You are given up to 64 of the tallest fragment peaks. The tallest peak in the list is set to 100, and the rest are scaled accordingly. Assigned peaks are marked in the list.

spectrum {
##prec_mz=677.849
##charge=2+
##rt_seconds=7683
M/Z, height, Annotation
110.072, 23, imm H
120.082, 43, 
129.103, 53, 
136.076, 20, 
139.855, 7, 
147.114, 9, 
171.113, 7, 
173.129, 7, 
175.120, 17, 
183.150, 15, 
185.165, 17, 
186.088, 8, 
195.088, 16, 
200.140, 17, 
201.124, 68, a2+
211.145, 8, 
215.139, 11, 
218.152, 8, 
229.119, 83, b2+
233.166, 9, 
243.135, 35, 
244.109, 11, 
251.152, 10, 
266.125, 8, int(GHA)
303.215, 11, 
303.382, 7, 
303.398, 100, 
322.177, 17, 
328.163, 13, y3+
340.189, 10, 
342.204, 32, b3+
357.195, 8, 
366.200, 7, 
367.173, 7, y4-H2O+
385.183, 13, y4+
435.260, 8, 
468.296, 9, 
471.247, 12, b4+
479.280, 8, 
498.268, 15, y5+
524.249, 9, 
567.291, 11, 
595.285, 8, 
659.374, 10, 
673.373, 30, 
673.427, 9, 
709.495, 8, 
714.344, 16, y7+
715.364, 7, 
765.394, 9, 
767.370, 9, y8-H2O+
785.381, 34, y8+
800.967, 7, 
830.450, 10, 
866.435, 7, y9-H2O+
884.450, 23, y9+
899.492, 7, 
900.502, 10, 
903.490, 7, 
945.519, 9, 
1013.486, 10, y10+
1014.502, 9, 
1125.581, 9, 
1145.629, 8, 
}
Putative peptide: DLLEVADTLGHAT (0.99)
Formula: C58H95N15O22 | Bonds covered: 8 of 12 | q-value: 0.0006 | Precursor neutral mass: 1353.683 Da | Peptide ends: one end was not made by the enzyme | Order taken from the database: D1-L2, D7-T8, H11-T13

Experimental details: Source species: Drosophila melanogaster. Digestion of the proteins employed trypsin. Acquired with HCD fragmentation.